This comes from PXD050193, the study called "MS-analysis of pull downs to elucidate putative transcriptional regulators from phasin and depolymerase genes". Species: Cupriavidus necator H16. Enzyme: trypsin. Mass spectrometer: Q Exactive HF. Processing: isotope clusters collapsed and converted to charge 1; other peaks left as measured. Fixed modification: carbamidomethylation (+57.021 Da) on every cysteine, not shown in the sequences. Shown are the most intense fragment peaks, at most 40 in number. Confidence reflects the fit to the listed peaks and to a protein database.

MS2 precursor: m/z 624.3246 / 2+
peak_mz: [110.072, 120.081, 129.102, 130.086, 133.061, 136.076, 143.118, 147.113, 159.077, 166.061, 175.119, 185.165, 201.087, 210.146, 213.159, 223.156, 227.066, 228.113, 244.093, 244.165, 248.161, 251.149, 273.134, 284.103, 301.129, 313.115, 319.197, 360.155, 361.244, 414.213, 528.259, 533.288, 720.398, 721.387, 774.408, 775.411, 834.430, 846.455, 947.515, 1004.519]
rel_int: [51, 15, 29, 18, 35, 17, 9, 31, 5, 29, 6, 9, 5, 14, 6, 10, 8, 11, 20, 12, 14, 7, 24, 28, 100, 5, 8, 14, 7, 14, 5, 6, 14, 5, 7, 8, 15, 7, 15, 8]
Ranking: {"YHINPFDLTK": "high"}
Modified residues: none
Molecular formula: C59H86N14O16
Monoisotopic mass: 1246.6346 Da
Explained intensity: 62%
Backbone bonds with an ion: 6 of 9
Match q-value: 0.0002
Source protein: Catalase (katE1, Q0K737)
Position in protein: 272-281
Organism: Cupriavidus necator
Measured neutral mass: 1246.635 Da
Labelled peaks:
147.113,y1
248.161,y2
361.244,y3
720.398,y6
834.430,y7
947.515,y8
301.129,b2
414.213,b3
528.259,b4
129.102,y1-H2O
130.086,y1-NH3
273.134,a2
223.156,internal HI-CO
251.149,internal HI
360.155,internal PFD
110.072,H immonium
120.081,F immonium
136.076,Y immonium